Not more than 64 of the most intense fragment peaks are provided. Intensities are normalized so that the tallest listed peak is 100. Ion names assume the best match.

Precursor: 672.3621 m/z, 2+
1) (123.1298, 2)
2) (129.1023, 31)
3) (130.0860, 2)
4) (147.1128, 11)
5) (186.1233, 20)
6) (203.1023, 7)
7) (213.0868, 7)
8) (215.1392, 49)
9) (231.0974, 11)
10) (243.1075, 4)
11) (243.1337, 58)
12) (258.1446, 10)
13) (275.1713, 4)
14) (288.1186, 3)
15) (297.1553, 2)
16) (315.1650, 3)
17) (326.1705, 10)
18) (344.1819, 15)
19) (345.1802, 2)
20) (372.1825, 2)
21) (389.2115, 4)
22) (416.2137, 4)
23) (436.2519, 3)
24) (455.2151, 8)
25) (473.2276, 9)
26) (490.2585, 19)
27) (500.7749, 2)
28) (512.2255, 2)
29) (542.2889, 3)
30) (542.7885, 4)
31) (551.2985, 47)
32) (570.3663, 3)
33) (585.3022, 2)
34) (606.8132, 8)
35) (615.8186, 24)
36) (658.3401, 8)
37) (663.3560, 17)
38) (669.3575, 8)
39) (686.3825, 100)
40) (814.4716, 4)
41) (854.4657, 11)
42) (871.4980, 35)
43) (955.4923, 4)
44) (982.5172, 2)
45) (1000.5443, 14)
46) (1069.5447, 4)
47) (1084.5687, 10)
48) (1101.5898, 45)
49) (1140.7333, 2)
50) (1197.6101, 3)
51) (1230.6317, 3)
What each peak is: y1 +K = 147.1128, y2 +Q = 275.1713, y3 +N = 389.2115, y4 +T = 490.2585, y6 +PV = 686.3825, y7 +K = 814.4716, y8 +G = 871.4980, y8^2+ = 436.2519, y9 +E = 1000.5443, y9^2+ = 500.7749, y10 +T = 1101.5898, y10^2+ = 551.2985, y11 +E = 1230.6317, y11^2+ = 615.8186, b2 +IE = 243.1337, b3 +T = 344.1819, b4 +E = 473.2276, b6 +GK = 658.3401, b8 +PV = 854.4657, b10 +TN = 1069.5447, b11 +Q = 1197.6101, y1-H2O = 129.1023, y1-NH3 = 130.0860, y2-NH3 = 258.1446, y6-NH3 = 669.3575, y10-NH3 = 1084.5687, y10-H2O^2+ = 542.2889, y10-NH3^2+ = 542.7885, y11-H2O^2+ = 606.8132, b3-H2O = 326.1705, b4-H2O = 455.2151, a2 = 215.1392, p-H2O^2+ = 663.3560, GK internal = 186.1233, ET-CO internal = 203.1023, ET-H2O internal = 213.0868, ET internal = 231.0974, NQ internal = 243.1075, TEG internal = 288.1186, EGK-H2O internal = 297.1553, EGK internal = 315.1650, TEGK internal = 416.2137
Top candidate: IETEGKPVTNQK
Confidence: high, 99%
Modifications: none
Calculated monoisotopic mass: 1342.7092 Da
Explained intensity: 97%
Bond coverage: 10 of 11
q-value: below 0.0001
Taxon: Nasonia vitripennis

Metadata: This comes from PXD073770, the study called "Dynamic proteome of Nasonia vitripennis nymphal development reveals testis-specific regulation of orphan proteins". The sample material stems from Nasonia vitripennis. Digestion of the proteins employed trypsin. What were the spectra measured on? Q Exactive HF.